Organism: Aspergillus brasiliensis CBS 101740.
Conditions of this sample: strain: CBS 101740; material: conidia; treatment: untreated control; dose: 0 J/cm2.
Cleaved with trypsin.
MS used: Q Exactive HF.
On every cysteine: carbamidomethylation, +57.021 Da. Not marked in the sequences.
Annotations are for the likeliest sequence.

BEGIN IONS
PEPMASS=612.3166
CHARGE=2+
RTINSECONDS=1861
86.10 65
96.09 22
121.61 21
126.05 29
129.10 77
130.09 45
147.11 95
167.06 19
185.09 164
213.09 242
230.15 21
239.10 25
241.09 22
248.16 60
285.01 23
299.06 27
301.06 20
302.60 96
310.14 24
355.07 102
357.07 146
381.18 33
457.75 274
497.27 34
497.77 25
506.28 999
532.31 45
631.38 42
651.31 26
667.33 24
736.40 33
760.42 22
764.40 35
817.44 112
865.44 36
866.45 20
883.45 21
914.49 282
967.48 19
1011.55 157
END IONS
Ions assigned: 147.11 y1; 248.16 y2; 532.31 y5; 631.38 y6; 760.42 y7; 817.44 y8; 914.49 y9; 457.75 y9(2+); 1011.55 y10; 506.28 y10(2+); 213.09 b2; 310.14 b3; 129.10 y1-18; 130.09 y1-17; 230.15 y2-18; 497.27 y10-18(2+); 497.77 y10-17(2+); 185.09 a2; 381.18 int PPGE; 86.10 imm L/I
Candidate sequences:
- PDPPGEVGNLTK - very strong
Chemical formula: C53H86N14O19
Mass error: -0.6 ppm
Matched intensity: 79%
Species: Aspergillus brasiliensis
Precursor neutral mass: 1222.619 Da
Cleavage: one end was not made by the enzyme
Residues whose order the peaks leave open: P1-D2, G8-L10